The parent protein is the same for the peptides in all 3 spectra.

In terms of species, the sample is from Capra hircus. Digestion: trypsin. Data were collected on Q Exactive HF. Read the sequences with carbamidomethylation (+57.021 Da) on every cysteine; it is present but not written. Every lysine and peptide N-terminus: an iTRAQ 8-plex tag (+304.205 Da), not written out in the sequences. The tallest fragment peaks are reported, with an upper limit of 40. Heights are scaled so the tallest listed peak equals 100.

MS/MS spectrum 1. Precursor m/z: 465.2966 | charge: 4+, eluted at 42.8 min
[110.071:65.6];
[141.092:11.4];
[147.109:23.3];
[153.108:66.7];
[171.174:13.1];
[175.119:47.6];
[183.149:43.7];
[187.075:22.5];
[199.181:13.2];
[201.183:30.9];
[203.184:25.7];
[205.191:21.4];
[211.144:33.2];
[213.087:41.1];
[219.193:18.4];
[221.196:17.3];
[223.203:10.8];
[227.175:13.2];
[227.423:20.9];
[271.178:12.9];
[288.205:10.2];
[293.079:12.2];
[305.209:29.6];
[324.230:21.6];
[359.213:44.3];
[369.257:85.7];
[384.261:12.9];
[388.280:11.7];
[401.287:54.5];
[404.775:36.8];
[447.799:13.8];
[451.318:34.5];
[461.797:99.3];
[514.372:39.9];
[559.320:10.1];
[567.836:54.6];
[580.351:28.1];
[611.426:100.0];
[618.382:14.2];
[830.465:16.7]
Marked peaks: [(611.43, "y5"), (461.80, "b3^2"), (369.26, "b1^2"), (567.84, "b5^2"), (401.29, "y3"), (175.12, "y1"), (183.15, "internal LP-28"), (213.09, "internal PD"), (514.37, "y4"), (404.78, "b2^2"), (211.14, "internal LP"), (324.23, "internal LPI"), (199.18, "internal IL-28"), (227.18, "internal IL"), (384.26, "y3-17"), (271.18, "y2-17"), (288.21, "y2"), (559.32, "b5-17^2")]
Rank 1: KANPDLPILIR [confident]

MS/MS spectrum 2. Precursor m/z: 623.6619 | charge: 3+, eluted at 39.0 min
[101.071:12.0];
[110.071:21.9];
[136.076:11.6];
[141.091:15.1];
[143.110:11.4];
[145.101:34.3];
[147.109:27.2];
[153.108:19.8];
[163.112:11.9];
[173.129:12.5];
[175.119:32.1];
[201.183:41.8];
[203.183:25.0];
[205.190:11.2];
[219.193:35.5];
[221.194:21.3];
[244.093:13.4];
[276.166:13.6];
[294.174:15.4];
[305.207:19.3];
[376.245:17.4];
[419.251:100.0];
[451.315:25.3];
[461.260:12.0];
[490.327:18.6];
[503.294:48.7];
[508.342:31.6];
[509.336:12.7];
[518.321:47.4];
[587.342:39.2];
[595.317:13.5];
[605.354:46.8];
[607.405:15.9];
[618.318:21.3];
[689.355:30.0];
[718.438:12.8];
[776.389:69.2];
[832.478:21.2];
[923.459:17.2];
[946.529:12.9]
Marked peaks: [(419.25, "b1"), (776.39, "y7"), (503.29, "y4"), (518.32, "b2"), (605.35, "b3"), (587.34, "b3-18"), (175.12, "y1"), (689.36, "y6"), (618.32, "y5"), (832.48, "b5"), (490.33, "a2"), (923.46, "y8"), (276.17, "y2"), (244.09, "internal DQ"), (946.53, "b6"), (718.44, "b4"), (101.07, "Imm-Q")]
Rank 1: NVSLNNFSADQVTR [confident]

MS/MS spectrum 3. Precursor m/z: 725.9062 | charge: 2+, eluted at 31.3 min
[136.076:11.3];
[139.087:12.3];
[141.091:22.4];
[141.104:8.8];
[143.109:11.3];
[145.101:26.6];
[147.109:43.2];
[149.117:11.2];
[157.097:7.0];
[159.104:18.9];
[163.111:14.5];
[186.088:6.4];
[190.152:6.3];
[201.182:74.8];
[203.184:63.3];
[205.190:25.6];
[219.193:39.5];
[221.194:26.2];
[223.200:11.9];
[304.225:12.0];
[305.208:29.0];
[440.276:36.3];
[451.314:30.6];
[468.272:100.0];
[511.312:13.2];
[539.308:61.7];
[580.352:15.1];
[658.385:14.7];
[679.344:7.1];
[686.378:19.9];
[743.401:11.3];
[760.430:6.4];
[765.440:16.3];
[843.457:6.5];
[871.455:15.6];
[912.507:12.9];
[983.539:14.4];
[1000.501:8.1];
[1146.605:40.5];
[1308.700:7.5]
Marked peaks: [(468.27, "b1"), (539.31, "b2"), (440.28, "a1"), (451.31, "y1"), (305.21, "whole tag"), (686.38, "b3"), (765.44, "y4"), (871.46, "b5"), (580.35, "y2"), (658.39, "a3"), (983.54, "y6"), (511.31, "a2"), (912.51, "y5"), (743.40, "b4"), (136.08, "Imm-Y"), (1000.50, "b6"), (843.46, "a5")]
Rank 1: YAFGQEK [confident]

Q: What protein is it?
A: NADH dehydrogenase [ubiquinone] 1 alpha subcomplex subunit 2 (NDUFA2, A0A452GB25).

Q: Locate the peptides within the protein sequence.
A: KANPDLPILIR (46-56), YAFGQEK (69-75), NVSLNNFSADQVTR (76-89).

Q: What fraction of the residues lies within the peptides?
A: 32% coverage, from 32 of 99 residues.